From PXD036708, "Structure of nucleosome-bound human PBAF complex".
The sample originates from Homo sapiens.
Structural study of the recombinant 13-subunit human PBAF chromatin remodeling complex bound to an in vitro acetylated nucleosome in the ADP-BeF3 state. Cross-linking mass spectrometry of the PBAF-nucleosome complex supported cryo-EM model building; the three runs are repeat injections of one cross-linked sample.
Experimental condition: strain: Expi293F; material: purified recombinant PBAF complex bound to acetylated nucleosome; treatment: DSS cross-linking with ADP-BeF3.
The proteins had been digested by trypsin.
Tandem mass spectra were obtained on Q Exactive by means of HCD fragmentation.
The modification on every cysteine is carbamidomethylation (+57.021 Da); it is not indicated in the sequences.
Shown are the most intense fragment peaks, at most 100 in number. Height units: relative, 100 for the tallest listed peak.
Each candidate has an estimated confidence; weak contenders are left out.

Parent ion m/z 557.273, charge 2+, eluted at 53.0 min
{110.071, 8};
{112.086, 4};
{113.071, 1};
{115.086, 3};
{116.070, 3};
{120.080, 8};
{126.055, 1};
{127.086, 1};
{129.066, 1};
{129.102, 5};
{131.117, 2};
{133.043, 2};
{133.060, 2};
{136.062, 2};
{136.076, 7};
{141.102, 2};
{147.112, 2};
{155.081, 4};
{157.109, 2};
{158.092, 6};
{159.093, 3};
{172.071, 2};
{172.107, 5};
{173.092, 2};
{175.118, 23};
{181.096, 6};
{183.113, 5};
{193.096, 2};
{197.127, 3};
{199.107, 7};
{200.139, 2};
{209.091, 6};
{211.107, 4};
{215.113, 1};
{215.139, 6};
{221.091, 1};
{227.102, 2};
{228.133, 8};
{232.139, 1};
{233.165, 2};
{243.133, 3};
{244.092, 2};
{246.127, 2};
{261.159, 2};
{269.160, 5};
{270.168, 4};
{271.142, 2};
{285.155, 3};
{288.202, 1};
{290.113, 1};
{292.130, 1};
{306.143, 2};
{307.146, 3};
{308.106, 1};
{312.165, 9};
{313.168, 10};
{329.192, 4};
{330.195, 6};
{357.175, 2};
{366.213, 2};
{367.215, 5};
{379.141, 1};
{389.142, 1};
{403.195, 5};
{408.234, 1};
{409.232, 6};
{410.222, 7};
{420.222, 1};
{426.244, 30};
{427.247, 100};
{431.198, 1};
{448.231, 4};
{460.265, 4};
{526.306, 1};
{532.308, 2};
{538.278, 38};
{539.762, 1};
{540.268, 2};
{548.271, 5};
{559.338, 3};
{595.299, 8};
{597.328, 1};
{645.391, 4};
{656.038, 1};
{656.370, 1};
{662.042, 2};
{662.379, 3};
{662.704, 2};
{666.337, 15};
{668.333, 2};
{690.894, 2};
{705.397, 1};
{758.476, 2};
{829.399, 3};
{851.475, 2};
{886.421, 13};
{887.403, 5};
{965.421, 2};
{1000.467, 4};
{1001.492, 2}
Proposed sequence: LNGYAFCIR, 0.90
Molecular formula: C50H76N14O13S
Theoretical neutral mass: 1112.5437 Da
Explained intensity: 21%
Source protein: INO80 complex subunit D (INO80D, Q53TQ3)
Position in protein: 30-38
Ions assigned:
- 112.086: Imm-R-NH3
- 120.080: Imm-F
- 133.043: Imm-C(cam)
- 136.076: Imm-Y
- 157.109: y1-H2O
- 158.092: y1-NH3
- 175.118: y1
- 200.139: a2
- 211.107: b2-NH3
- 228.133: b2
- 285.155: b3
- 288.202: y2
- 292.130: internal GYA
- 379.141: internal AFC
- 448.231: y3
- 548.271: p-H2O++
- 595.299: y4
- 829.399: y6
- 886.421: y7
- 1000.467: y8
Further peaks fit a co-eluting peptide: INEILSNALK (2+, m/z 557.82): y1 147.112, b3 357.175, y5 532.308, y6 645.391, y7 758.476